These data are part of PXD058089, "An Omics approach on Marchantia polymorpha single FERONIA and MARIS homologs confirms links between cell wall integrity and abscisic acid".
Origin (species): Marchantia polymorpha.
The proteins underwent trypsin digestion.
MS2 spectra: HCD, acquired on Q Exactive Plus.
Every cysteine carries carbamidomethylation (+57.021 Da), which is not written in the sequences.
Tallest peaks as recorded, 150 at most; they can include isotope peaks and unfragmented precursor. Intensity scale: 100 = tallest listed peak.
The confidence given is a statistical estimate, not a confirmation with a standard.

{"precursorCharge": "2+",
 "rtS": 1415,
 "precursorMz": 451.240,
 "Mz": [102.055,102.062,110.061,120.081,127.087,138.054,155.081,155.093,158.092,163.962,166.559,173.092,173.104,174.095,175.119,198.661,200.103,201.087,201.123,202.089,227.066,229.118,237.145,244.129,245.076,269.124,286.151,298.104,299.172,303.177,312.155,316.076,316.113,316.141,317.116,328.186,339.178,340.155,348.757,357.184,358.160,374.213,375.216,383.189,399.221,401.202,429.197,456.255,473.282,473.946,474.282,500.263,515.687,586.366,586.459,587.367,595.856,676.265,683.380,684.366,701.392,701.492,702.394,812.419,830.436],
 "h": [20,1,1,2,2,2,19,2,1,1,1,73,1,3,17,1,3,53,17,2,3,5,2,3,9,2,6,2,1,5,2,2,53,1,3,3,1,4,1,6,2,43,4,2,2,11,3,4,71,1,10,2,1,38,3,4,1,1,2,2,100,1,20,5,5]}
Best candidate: AEDIVAQR
Conf.: secure, 99%
PTMs: none
Monoisotopic mass: 900.4665 Da
Share of listed intensity explained: 91%
Bond coverage: 7 of 7
Source protein: peroxidase (AXG93_1847s1510, A0A176VIS0)
Residues: 152-159
Neutral mass: 900.465 Da
Order taken from the database: none
Identified fragments:
701.39 y6
173.09 a2
473.28 y4
201.09 b2
316.11 b3
374.21 y3
586.37 y5
702.39 y6 iso1
102.06 E immonium
201.12 internal DI-CO
175.12 y1
401.20 a4
474.28 y4 iso1
245.08 internal ED
286.15 y2-NH3
357.18 y3-NH3
830.44 y7
303.18 y2
812.42 y7-H2O
229.12 internal DI
587.37 y5 iso1
375.22 y3 iso1
456.26 y4-NH3
317.12 b3 iso1
328.19 internal DIV
227.07 internal ED-H2O
429.20 b4
200.10 internal AQ
174.10 a2 iso1
684.37 y6-NH3
399.22 internal DIVA
298.10 b3-H2O
683.38 y6-H2O
237.15 y4(2+)
202.09 b2 iso1
358.16 internal EDI
158.09 y1-NH3
299.17 internal VAQ